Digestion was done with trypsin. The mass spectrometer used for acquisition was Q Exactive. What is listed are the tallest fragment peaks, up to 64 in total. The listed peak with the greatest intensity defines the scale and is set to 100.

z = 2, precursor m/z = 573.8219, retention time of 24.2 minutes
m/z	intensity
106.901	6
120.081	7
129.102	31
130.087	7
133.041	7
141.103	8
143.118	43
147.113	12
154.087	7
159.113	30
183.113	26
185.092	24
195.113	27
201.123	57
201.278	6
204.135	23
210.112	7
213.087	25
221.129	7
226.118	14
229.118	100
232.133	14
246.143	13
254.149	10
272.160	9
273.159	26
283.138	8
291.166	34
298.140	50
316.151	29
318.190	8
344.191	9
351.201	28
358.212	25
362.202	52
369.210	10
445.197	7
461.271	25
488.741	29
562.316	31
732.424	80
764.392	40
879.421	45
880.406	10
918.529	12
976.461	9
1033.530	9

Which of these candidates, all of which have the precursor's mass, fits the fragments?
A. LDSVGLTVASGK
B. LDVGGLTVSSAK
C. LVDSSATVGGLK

A
Matches (b and y ions) = 10 for A, 3 for B and 2 for C.

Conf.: almost certain
Assignments: 147.113 = y(1); 204.135 = y(2); 291.166 = y(3); 362.202 = y(4); 461.271 = y(5); 562.316 = y(6); 732.424 = y(8); 918.529 = y(10); 229.118 = b(2); 316.151 = b(3); 129.102 = y(1)-H2O; 130.087 = y(1)-NH3; 273.159 = y(3)-H2O; 344.191 = y(4)-H2O; 298.140 = b(3)-H2O; 201.123 = a(2); 254.149 = int GLT-H2O; 272.160 = int GLT